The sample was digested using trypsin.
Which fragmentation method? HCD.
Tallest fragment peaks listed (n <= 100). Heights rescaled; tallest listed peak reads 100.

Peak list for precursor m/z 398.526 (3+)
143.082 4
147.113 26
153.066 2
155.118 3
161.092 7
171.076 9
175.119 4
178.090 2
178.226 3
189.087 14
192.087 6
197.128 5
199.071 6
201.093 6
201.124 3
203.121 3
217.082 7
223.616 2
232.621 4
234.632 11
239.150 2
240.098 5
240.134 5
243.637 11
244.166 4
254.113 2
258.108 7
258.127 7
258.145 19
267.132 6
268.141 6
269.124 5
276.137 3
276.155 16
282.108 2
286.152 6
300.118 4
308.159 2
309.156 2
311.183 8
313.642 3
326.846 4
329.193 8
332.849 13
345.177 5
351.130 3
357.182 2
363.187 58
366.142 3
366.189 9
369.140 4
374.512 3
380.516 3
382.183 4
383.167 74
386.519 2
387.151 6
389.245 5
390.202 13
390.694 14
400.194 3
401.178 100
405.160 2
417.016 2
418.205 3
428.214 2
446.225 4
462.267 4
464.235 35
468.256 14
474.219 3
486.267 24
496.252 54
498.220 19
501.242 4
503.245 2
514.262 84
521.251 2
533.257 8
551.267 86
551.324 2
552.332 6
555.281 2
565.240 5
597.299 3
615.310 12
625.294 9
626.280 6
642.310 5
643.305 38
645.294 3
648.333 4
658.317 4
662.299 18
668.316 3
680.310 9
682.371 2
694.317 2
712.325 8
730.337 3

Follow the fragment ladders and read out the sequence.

The neutral mass of the precursor (m/z 398.526, 3+) is 1192.556 Da.

We read the y series from the C-terminus, starting from water plus a proton (19.018):
y1 147.113: +128.095 = K
y2 276.155: +129.042 = E
y3 363.187: +87.032 = S
y4 464.235: +101.048 = T
y5 551.267: +87.032 = S
y6 680.310: +129.043 = E
Remainder from the last y ion to MH+: 513.25 = an unresolved gap

b ladder as read from the N-terminus, with a proton (1.007) as the base:
b2 286.152: +285.145 = a gap that may be E + R, or V + W (this step gives no order)
b3 401.178: +115.026 = D
b4 514.262: +113.084 = L/I
b5 643.305: +129.043 = E
b6 730.337: +87.032 = S

Partial sequence: (285.145 Da)DLESTSEK. Read L as L or I.

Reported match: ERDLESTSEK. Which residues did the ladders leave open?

ER weighs 285.144, for the gap of 285.145.
The whole peptide comes to 1192.557 Da, against 1192.556 measured.

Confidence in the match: 99%
Annotated peaks: y1+ = 147.113 | y2+ = 276.155 | y3+ = 363.187 | y4+ = 464.235 | y4++ = 232.621 | y5+ = 551.267 | y5++ = 276.137 | y6+ = 680.310 | b2+ = 286.152 | b3+ = 401.178 | b3++ = 201.093 | b4+ = 514.262 | b5+ = 643.305 | b6+ = 730.337 | y2-H2O+ = 258.145 | y3-H2O+ = 345.177 | y4-H2O+ = 446.225 | y4-H2O++ = 223.616 | y5-H2O+ = 533.257 | y5-H2O++ = 267.132 | y6-H2O+ = 662.299 | b2-H2O+ = 268.141 | b2-NH3+ = 269.124 | b3-H2O+ = 383.167 | b3-H2O++ = 192.087 | b4-H2O+ = 496.252 | b5-H2O+ = 625.294 | b5-NH3+ = 626.280 | b5-NH3++ = 313.642 | b6-H2O+ = 712.325 | a4+ = 486.267 | a5+ = 615.310 | int. ST-CO = 161.092 | int. ST-H2O = 171.076 | int. ST = 189.087 | int. ES-H2O = 199.071 | int. ES = 217.082 | int. ESTS = 405.160